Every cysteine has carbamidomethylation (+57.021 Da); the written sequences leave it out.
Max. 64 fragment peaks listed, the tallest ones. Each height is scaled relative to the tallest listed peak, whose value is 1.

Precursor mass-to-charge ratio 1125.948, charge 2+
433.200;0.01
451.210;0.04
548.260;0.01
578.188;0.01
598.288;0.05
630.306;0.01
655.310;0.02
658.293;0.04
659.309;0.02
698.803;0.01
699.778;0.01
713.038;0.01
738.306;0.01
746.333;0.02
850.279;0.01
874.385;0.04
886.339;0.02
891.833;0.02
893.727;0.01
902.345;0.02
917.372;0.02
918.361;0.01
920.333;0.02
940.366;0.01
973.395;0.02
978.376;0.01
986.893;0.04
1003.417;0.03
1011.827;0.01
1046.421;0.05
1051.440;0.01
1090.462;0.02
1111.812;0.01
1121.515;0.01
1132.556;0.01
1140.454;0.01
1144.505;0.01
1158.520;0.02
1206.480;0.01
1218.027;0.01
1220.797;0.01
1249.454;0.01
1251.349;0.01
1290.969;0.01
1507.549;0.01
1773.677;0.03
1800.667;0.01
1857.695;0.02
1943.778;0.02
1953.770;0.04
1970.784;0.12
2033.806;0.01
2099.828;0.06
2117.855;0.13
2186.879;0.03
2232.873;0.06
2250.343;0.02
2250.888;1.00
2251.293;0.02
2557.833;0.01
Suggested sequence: AEAKEESEESDEDM[Oxidation]GFGLFD [very high]
Calculated mass: 2249.8794 Da | Explained intensity: 74%
Ion assignments:
433.20,y4-H2O
451.21,y4
598.29,y5
630.31,a6
655.31,y6
658.29,b6
874.39,b8
891.83,b16-H2O^2+
917.37,y8
920.33,b17-H2O^2+
1003.42,b9
1046.42,y9
1090.46,b10
1800.67,b16
1857.70,b17
1953.77,b18-NH3
1970.78,b18
2033.81,y18-NH3
2099.83,b19-H2O
2117.86,b19
2250.89,parent

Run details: The specimen is from Mus musculus. The sample: material: sperm from caudal epididymis; time: 8 weeks old; multiplexed genotypes: Tmem232 knockout and wild type. Proteolysis was carried out with trypsin. Instrument used: timsTOF Pro. Where isotope peaks gave a fragment's charge, it was converted to its singly charged m/z.